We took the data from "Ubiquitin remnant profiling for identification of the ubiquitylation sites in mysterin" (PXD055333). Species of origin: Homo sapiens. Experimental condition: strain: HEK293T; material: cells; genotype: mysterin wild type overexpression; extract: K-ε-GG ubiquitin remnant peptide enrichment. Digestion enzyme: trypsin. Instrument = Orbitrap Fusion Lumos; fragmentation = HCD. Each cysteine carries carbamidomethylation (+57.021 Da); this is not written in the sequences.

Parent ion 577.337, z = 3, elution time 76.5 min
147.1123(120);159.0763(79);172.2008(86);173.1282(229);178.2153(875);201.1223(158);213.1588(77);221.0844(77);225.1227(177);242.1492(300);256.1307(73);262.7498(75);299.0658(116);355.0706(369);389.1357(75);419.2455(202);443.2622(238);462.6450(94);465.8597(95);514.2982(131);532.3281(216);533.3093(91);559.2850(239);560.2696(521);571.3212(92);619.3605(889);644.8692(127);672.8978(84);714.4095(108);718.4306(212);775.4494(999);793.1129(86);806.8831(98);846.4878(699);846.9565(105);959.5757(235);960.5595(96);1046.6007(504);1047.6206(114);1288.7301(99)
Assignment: LQTVK[GG]SLAGVSLMLR, secure, 99%
Formula: C75H136N22O22S
Matched intensity: 59%
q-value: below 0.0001
Protein: Nucleosome-remodeling factor subunit BPTF (BPTF, Q12830)
Protein positions: 1897-1911
Measured neutral mass: 1728.989 Da
What each peak is:
173.1282: internal TV-CO
201.1223: internal TV
225.1227: b2-NH3
242.1492: b2
419.2455: y3
443.2622: internal TVK[GG]
514.2982: internal K[GG]SLA
532.3281: y4
571.3212: internal QTVK[GG]
619.3605: y5
644.8692: y11^2
718.4306: y6
775.4494: y7
846.4878: y8
959.5757: y9
1046.6007: y10
1288.7301: y11